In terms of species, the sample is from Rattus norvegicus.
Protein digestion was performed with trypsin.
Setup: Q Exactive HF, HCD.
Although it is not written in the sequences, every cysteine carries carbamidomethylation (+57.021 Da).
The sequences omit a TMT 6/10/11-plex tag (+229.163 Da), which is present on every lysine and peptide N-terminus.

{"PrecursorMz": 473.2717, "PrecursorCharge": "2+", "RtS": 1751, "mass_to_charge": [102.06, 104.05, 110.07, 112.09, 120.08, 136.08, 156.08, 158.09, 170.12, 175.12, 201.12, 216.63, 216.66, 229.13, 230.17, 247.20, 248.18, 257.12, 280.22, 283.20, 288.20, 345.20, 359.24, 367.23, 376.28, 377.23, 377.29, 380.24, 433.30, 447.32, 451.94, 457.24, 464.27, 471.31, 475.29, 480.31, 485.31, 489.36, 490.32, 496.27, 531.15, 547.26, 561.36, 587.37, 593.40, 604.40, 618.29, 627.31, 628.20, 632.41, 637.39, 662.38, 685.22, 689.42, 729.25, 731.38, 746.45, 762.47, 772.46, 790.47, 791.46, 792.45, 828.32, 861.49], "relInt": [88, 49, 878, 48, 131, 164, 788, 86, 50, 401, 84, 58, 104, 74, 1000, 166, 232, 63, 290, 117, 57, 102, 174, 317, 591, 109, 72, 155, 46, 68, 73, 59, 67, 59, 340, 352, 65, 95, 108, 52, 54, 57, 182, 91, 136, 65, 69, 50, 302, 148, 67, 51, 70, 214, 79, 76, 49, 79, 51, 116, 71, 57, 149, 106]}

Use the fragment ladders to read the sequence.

The precursor appears at m/z 473.2717 with charge 2+; its neutral mass is 944.529 Da.

b series, N-terminal residue first, counted from a proton (1.007):
b1 377.23: +376.22 = F with the terminal +229.16
b2 490.32: +113.09 = L/I
b3 561.36: +71.04 = A
b4 632.41: +71.05 = A
b5 689.42: +57.01 = G
b6 790.47: +101.05 = T
Delta (MH+ - H2O - last b): 137.06 = H

The matched sequence, FLAAGTH, has a theoretical mass of 944.528 Da. The mass differences alone cannot distinguish L from I.

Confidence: almost certain
Matched peaks:
  110.07 H immonium
  120.08 F immonium
  156.08 y1
  230.17 intact tag
  257.12 y2
  377.23 b1
  464.27 precursor-H2O++
  490.32 b2
  561.36 b3
  632.41 b4
  689.42 b5
  762.47 a6
  772.46 b6-H2O
  790.47 b6